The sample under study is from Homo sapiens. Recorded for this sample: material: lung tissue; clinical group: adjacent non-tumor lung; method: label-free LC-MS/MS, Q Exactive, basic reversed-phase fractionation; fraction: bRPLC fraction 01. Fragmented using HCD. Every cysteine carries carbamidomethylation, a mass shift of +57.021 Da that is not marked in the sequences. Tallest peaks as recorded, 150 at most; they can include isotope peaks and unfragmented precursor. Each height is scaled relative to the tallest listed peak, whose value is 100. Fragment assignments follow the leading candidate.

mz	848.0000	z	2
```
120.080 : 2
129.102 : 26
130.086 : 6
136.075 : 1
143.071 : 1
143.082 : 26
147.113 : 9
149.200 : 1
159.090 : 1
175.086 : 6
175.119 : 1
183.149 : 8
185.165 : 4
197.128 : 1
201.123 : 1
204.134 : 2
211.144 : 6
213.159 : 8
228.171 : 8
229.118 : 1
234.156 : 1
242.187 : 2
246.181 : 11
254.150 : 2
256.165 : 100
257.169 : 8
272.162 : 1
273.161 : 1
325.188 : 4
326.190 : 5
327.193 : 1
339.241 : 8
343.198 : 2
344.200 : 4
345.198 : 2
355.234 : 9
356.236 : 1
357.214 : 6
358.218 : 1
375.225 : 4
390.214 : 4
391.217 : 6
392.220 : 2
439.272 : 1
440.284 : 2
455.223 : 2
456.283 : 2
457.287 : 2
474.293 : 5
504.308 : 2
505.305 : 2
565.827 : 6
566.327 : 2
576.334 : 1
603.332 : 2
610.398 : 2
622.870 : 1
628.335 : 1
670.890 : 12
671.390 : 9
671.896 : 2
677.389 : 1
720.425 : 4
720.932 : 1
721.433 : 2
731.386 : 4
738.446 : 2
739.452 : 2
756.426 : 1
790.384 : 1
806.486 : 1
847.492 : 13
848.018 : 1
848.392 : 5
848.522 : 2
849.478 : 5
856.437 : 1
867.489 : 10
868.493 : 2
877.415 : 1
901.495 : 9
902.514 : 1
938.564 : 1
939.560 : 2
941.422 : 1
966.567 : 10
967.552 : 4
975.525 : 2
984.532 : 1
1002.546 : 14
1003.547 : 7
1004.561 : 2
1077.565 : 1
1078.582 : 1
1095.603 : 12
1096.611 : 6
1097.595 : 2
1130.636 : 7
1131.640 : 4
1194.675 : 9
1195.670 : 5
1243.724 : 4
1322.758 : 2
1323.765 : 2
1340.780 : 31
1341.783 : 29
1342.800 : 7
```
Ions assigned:
- y(1) +K, 147.113
- y(2) +V, 246.181
- y(3) +E, 375.225
- y(4) +V, 474.293
- y(5) +E, 603.332
- y(6) +Q, 731.386
- y(8) +GL, 901.495
- y(9) +T, 1002.546
- y(10) +K, 1130.636
- y(10)(2+), 565.827
- y(11) +L, 1243.724
- y(12) +P, 1340.780
- y(12)(2+), 670.890
- y(13)(2+) +V, 720.425
- b(1) +(+43.01)-V, 143.082
- b(2) +I, 256.165
- b(3) +V, 355.234
- y(1)-H2O, 129.102
- y(1)-NH3, 130.086
- y(3)-H2O, 357.214
- y(4)-H2O, 456.283
- y(9)-H2O, 984.532
- y(12)-H2O, 1322.758
- a(2), 228.171
- int. PL-CO, 183.149
- int. IV-CO, 185.165
- int. VP, 197.128
- int. EV-CO, 201.123
- int. PL, 211.144
- int. IV, 213.159
- int. EV, 229.118
- int. LK, 242.187
- int. TGL-H2O, 254.150
- int. TGL, 272.162
- int. PLK, 339.241
- int. PLKT, 440.284
- b(2) 13C, 257.169
- b(3) 13C, 356.236
- y(3)-H2O 13C, 358.218
- y(10)(2+) 13C, 566.327
- y(12)(2+) 13C, 671.390
- y(12)(2+) 13C2, 671.896
- y(13)(2+) 13C, 720.932
- y(13)(2+) 13C2, 721.433
- y(9) 13C, 1003.547
- y(10) 13C, 1131.640
- y(12)-H2O 13C, 1323.765
- y(12) 13C, 1341.783
Best hit: (+43.01)-VIVPLKTGLQEVEVK
Probability correct: 0.90
Chemical formula: C77H135N19O23
Theoretical neutral mass: 1693.9978 Da
Explained intensity: 70%
Backbone bonds with an ion: 13 of 14
From protein: Complement C3 (C3, P01024)
Residues: 899-913
Residues whose order the peaks leave open: G8-L9